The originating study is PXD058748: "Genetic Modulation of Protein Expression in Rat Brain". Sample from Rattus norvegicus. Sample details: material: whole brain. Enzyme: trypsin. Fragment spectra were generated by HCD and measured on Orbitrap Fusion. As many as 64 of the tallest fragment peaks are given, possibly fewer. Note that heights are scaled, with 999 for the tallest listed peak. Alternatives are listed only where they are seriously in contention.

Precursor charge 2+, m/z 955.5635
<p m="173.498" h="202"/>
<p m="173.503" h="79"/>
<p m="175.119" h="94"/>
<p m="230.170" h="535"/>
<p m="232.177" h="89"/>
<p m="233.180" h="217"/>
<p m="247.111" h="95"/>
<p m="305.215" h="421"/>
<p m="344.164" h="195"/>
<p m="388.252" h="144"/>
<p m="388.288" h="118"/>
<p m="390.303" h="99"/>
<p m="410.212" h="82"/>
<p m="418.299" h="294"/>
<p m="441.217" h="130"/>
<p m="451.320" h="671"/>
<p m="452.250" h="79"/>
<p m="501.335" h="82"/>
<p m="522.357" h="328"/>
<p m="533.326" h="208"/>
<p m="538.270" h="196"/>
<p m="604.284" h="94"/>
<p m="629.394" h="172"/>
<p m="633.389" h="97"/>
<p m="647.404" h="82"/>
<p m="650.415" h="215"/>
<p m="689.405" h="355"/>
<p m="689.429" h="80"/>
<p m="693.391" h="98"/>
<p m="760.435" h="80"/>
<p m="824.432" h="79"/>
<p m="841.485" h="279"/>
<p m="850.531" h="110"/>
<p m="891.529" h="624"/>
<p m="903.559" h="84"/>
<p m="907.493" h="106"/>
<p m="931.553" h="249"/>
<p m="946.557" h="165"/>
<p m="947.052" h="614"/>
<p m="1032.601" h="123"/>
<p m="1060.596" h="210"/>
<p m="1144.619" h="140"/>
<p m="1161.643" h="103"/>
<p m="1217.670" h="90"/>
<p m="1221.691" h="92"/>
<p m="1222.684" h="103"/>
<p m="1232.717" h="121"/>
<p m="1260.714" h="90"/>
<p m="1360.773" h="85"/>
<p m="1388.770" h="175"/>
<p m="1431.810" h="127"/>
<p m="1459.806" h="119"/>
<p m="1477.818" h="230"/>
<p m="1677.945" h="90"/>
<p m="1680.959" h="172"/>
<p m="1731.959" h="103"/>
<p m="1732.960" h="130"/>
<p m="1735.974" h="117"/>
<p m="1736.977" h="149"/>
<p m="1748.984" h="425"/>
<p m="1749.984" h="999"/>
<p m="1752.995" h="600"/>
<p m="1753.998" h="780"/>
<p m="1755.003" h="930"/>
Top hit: (tmtpro)-LDRLEETVQAK(tmtpro)
Confidence: very strong, 99%
Mods: a TMTpro tag on the N-terminus and a TMTpro tag on K11; Molecular formula: C71[13C]14H146N18[15N]4O26; Explained intensity: 38%; Bond coverage: 9 of 10; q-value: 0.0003; From protein: Coronin-1A (Coro1a, Q91ZN1); Residues: 451-461; Observed mass: 1909.112 Da; Order taken from the database: L4-E5
Marked peaks: tag ion 305.215; a_1 390.303; b_1 418.299; y_1 451.320; y_2 522.357; b_2 533.326; y_3-NH3 633.389; y_3 650.415; y_9++ 689.405; b_3 689.429; y_5 850.531; a_5 903.559; b_5 931.553; precursor-H2O++ 946.557; precursor-NH3++ 947.052; a_6 1032.601; b_6 1060.596; b_7-NH3 1144.619; b_7 1161.643; y_8 1221.691; y_8 isotope 1222.684; a_8 1232.717; b_8 1260.714; y_9-NH3 1360.773; b_9 1388.770; a_10 1431.810; b_10 1459.806